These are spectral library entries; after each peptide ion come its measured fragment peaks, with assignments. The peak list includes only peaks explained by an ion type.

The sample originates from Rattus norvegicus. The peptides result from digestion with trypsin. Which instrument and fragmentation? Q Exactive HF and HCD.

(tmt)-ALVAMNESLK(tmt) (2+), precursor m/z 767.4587
1233.714;132[y9] 1120.620;178[y8] 1045.556;78[b8]
1021.556;330[y7] 958.524;110[b7] 950.522;170[y6]
829.479;74[b6] 819.480;173[y5] 758.945;233[prec-NH3²⁺]
758.459;105[prec-H2O²⁺] 584.397;274[b4] 576.393;194[y3]
513.365;389[b3] 489.361;107[y2] 414.292;457[b2]
386.296;83[a2] 376.276;739[y1] 301.208;358[b1]
273.211;159[a1] 230.171;999[intact tag]
P(correct): 0.99